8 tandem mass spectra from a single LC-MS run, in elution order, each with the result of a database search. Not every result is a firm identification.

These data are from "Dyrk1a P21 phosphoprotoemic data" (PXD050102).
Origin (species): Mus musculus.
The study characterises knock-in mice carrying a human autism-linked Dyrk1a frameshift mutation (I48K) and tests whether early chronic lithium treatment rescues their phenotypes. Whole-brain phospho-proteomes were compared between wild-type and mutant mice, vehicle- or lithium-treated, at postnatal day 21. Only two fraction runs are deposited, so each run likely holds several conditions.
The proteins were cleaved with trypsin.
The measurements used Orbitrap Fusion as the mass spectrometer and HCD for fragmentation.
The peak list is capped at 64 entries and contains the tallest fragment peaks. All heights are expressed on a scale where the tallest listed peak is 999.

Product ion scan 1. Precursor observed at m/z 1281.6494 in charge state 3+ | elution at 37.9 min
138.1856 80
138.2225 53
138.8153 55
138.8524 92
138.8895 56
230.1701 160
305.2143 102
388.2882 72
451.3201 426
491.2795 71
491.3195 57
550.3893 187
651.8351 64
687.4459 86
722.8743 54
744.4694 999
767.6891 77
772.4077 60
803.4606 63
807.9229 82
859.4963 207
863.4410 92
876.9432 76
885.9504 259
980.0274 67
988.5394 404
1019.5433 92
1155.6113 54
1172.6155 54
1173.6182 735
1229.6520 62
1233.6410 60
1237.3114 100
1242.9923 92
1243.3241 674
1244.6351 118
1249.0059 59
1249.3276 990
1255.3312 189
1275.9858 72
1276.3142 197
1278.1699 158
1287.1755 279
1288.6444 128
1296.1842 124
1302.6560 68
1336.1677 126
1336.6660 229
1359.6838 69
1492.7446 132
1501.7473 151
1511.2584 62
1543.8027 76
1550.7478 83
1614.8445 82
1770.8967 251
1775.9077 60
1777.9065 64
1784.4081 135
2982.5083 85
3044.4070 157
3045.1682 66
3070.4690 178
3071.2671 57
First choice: (+304.21)-GEATAERPGEAAVASS(+79.97)PSK(+304.21)ANGQEN(+0.98)GHVK(+304.21) (leaning, 80%); alternatively (+304.21)-GEATAERPGEAAVASS(+79.97)PSK(+304.21)AN(+0.98)GQENGHVK(+304.21) (doubtful, 10%)
Identified fragments under the best match: cleaved tag (305.2143) | y1 (451.3201) | b2 (491.2795) | y2 (550.3893) | b10++ (651.8351) | y3 (687.4459) | b12++ (722.8743) | y4 (744.4694) | b13++ (772.4077) | b14++ (807.9229) | y5 (859.4963) | b6 (863.4410) | b16-H3PO4++ (885.9504) | y6 (988.5394) | b7 (1019.5433) | b9-H2O (1155.6113) | b9 (1173.6182) | b20-H3PO4++ (1229.6520) | p-H3PO4+++ (1249.0059) | p-NH3+++ (1275.9858) | p-NH3+++ 13C (1276.3142) | b10 (1302.6560) | b24++ (1492.7446) | b13 (1543.8027) | b14 (1614.8445) | b16-H3PO4 (1770.8967)

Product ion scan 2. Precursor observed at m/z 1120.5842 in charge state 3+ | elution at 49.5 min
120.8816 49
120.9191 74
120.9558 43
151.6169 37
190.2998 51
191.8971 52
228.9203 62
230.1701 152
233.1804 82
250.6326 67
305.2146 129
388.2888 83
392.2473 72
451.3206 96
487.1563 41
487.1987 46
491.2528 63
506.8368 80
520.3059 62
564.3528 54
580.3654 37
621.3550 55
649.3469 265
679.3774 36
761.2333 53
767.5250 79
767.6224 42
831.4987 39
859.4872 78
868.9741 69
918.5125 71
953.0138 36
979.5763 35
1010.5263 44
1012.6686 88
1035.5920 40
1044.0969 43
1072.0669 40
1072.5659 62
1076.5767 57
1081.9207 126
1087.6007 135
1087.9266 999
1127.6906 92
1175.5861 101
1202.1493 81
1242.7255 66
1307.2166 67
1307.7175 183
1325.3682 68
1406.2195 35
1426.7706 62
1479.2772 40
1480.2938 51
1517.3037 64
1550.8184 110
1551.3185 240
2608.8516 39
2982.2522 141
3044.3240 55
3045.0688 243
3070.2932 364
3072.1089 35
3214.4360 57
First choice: (+304.21)-SQEPISNDQ(+0.98)K(+304.21)VS(+79.97)DDDK(+304.21)EK(+304.21) (fairly confident, 90%)
Bond coverage: 13 of 17
Order taken from the database: P4-I5, S6-D8, Q9-K10
Identified fragments: cleaved tag (305.2146) | b1 (392.2473) | y1 (451.3206) | y3++ (506.8368) | b2 (520.3059) | y4++ (564.3528) | y2 (580.3654) | a3 (621.3550) | b3 (649.3469) | y6++ (679.3774) | b5 (859.4872) | b10++ (868.9741) | b11++ (918.5125) | b12-H3PO4++ (953.0138) | y9-H3PO4++ (979.5763) | b13-H3PO4++ (1010.5263) | y3 (1012.6686) | y10-H3PO4++ (1044.0969) | p-H3PO4+++ (1087.9266) | y4 (1127.6906) | b8 (1175.5861) | y13-H3PO4++ (1202.1493) | y5 (1242.7255) | y15-H3PO4++ (1307.2166) | y15-H3PO4++ 13C (1307.7175) | b17-H3PO4++ (1406.2195) | y7-H3PO4 (1426.7706)

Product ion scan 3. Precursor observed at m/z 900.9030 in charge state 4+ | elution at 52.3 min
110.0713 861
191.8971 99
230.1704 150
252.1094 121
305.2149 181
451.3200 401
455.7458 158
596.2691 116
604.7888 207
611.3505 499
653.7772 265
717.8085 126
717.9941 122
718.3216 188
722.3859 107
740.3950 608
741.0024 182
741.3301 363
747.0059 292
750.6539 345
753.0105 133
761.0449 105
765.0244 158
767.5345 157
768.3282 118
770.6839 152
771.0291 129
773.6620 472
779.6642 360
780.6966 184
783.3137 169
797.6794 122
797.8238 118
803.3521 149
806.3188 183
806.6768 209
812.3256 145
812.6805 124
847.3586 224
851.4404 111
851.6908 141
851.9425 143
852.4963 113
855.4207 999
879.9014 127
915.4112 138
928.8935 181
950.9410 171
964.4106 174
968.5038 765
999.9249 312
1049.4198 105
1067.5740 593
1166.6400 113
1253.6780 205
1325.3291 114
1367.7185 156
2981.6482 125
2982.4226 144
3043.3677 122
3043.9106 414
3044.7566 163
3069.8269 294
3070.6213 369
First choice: (+304.21)-NHRES(+79.97)NS(+79.97)N(+0.98)QC(+57.02)VYAAHNSVVIDEC(+57.02)K(+304.21) (fairly confident, 85%)
Bond coverage: 9 of 23
Order taken from the database: N1-H15
Identified fragments: H immonium (110.0713) | int(HN) (252.1094) | cleaved tag (305.2149) | y1 (451.3200) | b5-H3PO4++ (455.7458) | b7-H3PO4++ (596.2691) | y2 (611.3505) | b8-H3PO4++ (653.7772) | b9-H3PO4++ (717.8085) | y3-H2O (722.3859) | y3 (740.3950) | b16+++ (783.3137) | b10-H3PO4++ (797.8238) | b17+++ (812.3256) | b11-H3PO4++ (847.3586) | y4 (855.4207) | b12-H3PO4++ (928.8935) | b13-H3PO4++ (964.4106) | y5 (968.5038) | b14-H3PO4++ (999.9249) | y6 (1067.5740) | y7 (1166.6400) | y8 (1253.6780) | y9 (1367.7185)

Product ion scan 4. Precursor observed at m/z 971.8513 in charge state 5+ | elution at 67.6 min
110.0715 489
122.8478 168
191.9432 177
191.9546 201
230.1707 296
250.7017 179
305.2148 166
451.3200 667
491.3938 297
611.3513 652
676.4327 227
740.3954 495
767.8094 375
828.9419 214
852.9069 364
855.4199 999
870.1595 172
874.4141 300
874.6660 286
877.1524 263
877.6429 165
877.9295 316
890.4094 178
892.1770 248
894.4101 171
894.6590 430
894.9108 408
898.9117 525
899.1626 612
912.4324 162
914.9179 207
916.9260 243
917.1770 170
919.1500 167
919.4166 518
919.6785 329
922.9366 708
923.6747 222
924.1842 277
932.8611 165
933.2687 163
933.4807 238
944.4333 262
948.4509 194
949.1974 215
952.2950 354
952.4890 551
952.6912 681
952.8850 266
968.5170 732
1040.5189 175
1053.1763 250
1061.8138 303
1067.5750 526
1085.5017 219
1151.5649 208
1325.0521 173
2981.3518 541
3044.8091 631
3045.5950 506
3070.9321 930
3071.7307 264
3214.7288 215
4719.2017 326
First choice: (+304.21)-T(+79.97)QS(+79.97)IYDDK(+304.21)NHRESNSNQC(+57.02)VYAAHNSVVIDEC(+57.02)K(+304.21) selected as M+1 (doubtful, 10%); alternatively (+304.21)-T(+79.97)QSIY(+79.97)DDK(+304.21)NHRESNSNQC(+57.02)VYAAHNSVVIDEC(+57.02)K(+304.21) selected as M+1 (doubtful, 10%); alternatively (+304.21)-T(+79.97)QSIYDDK(+304.21)NHRES(+79.97)NSNQC(+57.02)VYAAHNSVVIDEC(+57.02)K(+304.21) selected as M+1 (doubtful, 5%); alternatively (+304.21)-T(+79.97)QSIYDDK(+304.21)NHRESNS(+79.97)NQC(+57.02)VYAAHNSVVIDEC(+57.02)K(+304.21) selected as M+1 (doubtful, 5%)
The fragments leave the site open.
Identified fragments under the best match: H immonium (110.0715) | cleaved tag (305.2148) | y1 (451.3200) | y2 (611.3513) | y3 (740.3954) | y4 (855.4199) | y6 (1067.5750)

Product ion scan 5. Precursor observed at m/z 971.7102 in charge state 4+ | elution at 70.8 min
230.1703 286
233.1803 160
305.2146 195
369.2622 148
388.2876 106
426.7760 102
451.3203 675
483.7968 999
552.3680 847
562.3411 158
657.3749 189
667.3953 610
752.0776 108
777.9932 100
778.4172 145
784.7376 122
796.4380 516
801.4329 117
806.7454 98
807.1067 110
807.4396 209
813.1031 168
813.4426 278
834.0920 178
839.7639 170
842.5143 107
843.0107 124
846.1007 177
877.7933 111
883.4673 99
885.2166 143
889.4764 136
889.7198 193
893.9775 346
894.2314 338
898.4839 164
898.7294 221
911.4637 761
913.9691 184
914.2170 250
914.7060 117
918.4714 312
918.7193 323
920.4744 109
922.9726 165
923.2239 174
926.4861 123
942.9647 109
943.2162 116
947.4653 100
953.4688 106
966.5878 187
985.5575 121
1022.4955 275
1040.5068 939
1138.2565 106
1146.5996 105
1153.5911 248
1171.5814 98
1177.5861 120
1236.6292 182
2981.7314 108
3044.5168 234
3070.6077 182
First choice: (+304.21)-K(+304.21)NDGVK(+304.21)ESS(+79.97)ES(+79.97)TNTT(+79.97)IEDEDTK(+304.21) (doubtful, 15%); alternatively (+304.21)-K(+304.21)NDGVK(+304.21)ES(+79.97)S(+79.97)ESTNTT(+79.97)IEDEDTK(+304.21) (doubtful, 10%); alternatively (+304.21)-K(+304.21)NDGVK(+304.21)ES(+79.97)SES(+79.97)TNTT(+79.97)IEDEDTK(+304.21) (doubtful, 10%); alternatively (+304.21)-K(+304.21)NDGVK(+304.21)ESSES(+79.97)T(+79.97)NTT(+79.97)IEDEDTK(+304.21) (doubtful, 10%)
The fragments leave the site open.
Identified fragments under the best match: cleaved tag (305.2146) | b1++ (369.2622) | y1 (451.3203) | b3++ (483.7968) | y2 (552.3680) | y3 (667.3953) | b6++ (777.9932) | y4 (796.4380) | b7++ (842.5143) | b7++ 13C (843.0107) | y5 (911.4637) | b3 (966.5878) | y6-H2O (1022.4955) | y6 (1040.5068) | y7 (1153.5911) | y8-H3PO4 (1236.6292)

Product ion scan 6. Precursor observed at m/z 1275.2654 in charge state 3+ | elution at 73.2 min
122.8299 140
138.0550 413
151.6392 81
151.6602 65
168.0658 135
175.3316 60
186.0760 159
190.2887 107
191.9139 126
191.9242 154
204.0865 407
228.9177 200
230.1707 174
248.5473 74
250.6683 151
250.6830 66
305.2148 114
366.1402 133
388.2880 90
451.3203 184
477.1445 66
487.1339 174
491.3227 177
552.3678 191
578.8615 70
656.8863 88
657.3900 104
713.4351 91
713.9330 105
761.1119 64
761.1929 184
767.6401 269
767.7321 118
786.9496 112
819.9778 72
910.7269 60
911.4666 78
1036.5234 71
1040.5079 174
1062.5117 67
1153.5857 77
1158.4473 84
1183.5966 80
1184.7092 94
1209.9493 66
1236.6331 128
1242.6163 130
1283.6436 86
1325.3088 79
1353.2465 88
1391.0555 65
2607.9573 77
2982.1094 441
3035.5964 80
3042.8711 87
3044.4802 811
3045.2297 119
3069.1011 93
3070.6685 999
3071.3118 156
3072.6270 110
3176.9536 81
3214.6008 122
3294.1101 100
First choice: (+304.21)-K(+304.21)SSSSVQLM(+15.99)ESS(+79.97)ESTNTT(+79.97)IEDEDTK(+304.21) selected as M+2 (doubtful, 15%); alternatively (+304.21)-K(+304.21)SSSSVQLM(+15.99)ESSES(+79.97)TNTT(+79.97)IEDEDTK(+304.21) selected as M+2 (doubtful, 15%); alternatively (+304.21)-K(+304.21)SSSSVQLM(+15.99)ES(+79.97)SESTNTT(+79.97)IEDEDTK(+304.21) selected as M+2 (doubtful, 15%); alternatively (+304.21)-K(+304.21)SSSSVQLM(+15.99)ESSEST(+79.97)NTT(+79.97)IEDEDTK(+304.21) selected as M+2 (doubtful, 10%)
The fragments leave the site open.
Identified fragments under the best match: cleaved tag (305.2148) | y1 (451.3203) | y2 (552.3678) | b7++ (656.8863) | b7++ 13C (657.3900) | b8++ (713.4351) | b8++ 13C (713.9330) | b9++ (786.9496) | y5 (911.4666) | y6 (1040.5079) | y7 (1153.5857) | b6 (1184.7092) | y8-H3PO4 (1236.6331)

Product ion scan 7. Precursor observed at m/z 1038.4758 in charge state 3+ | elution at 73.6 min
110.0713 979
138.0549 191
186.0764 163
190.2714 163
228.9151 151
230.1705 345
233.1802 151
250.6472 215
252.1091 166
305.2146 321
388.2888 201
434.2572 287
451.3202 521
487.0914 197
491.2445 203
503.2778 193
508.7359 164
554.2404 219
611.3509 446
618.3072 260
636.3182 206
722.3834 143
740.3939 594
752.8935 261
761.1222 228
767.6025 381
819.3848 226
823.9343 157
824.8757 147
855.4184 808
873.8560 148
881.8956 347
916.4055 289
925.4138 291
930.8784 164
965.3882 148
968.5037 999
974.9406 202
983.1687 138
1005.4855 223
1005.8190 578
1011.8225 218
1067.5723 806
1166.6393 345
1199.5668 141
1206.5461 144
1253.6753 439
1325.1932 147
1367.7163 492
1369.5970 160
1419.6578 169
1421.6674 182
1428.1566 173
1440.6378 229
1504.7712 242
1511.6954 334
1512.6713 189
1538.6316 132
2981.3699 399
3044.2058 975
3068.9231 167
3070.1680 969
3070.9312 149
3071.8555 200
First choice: (+304.21)-ES(+79.97)N(+0.98)SNQC(+57.02)VYAAHNSVVIDEC(+57.02)K(+304.21) (fairly confident, 85%); alternatively (+304.21)-ES(+79.97)NSN(+0.98)QC(+57.02)VYAAHNSVVIDEC(+57.02)K(+304.21) (doubtful, 5%)
Bond coverage: 14 of 20
Order taken from the database: S2-N3, S4-Y9
Identified fragments under the best match: H immonium (110.0713) | int(HN) (252.1091) | cleaved tag (305.2146) | b1 (434.2572) | y1 (451.3202) | b2-H3PO4 (503.2778) | y2 (611.3509) | b3-H3PO4 (618.3072) | y3-H2O (722.3834) | y3 (740.3939) | y10++ (752.8935) | b5-H3PO4 (819.3848) | y12++ (823.9343) | b12-H3PO4++ (824.8757) | y4 (855.4184) | b12++ (873.8560) | b13-H3PO4++ (881.8956) | b14-H3PO4++ (925.4138) | b13++ (930.8784) | b14-H2O++ (965.3882) | y5 (968.5037) | b15-H3PO4++ (974.9406) | p-H3PO4+++ (1005.8190) | y6 (1067.5723) | y7 (1166.6393) | y18++ (1199.5668) | b8-H3PO4 (1206.5461) | y8 (1253.6753) | y9 (1367.7163) | b9-H3PO4 (1369.5970) | b10-H3PO4 (1440.6378) | y10 (1504.7712) | b10 (1538.6316)

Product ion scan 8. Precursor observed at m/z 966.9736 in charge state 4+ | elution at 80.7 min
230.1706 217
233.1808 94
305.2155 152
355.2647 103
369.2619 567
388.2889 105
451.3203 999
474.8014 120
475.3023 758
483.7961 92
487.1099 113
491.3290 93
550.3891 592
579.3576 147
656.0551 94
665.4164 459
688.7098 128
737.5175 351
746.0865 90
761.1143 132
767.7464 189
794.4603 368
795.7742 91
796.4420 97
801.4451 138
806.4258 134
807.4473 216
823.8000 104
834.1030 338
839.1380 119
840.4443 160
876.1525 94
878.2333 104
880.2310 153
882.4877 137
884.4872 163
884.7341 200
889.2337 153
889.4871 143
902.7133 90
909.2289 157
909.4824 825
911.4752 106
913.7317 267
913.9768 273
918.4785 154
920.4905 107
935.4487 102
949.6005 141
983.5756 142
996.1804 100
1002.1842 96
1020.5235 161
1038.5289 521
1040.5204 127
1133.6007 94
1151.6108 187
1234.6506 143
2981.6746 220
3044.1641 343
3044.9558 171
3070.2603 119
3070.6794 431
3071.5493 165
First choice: (+304.21)-K(+304.21)PDGVK(+304.21)ES(+79.97)TESS(+79.97)NTT(+79.97)IEDEDVK(+304.21) (doubtful, 25%); alternatively (+304.21)-K(+304.21)PDGVK(+304.21)ES(+79.97)TES(+79.97)SNTT(+79.97)IEDEDVK(+304.21) (doubtful, 20%); alternatively (+304.21)-K(+304.21)PDGVK(+304.21)EST(+79.97)ESS(+79.97)NTT(+79.97)IEDEDVK(+304.21) (doubtful, 10%); alternatively (+304.21)-K(+304.21)PDGVK(+304.21)EST(+79.97)ES(+79.97)SNTT(+79.97)IEDEDVK(+304.21) (doubtful, 10%)
The fragments leave the site open.
Identified fragments under the best match: cleaved tag (305.2155) | b1++ (369.2619) | y1 (451.3203) | b3++ (475.3023) | y2 (550.3891) | y3 (665.4164) | b10+++ (688.7098) | b1 (737.5175) | y4 (794.4603) | y5 (909.4824) | b3 (949.6005) | b10-H3PO4++ (983.5756) | y6-H2O (1020.5235) | y6 (1038.5289) | y7-H2O (1133.6007) | y7 (1151.6108) | y8-H3PO4 (1234.6506)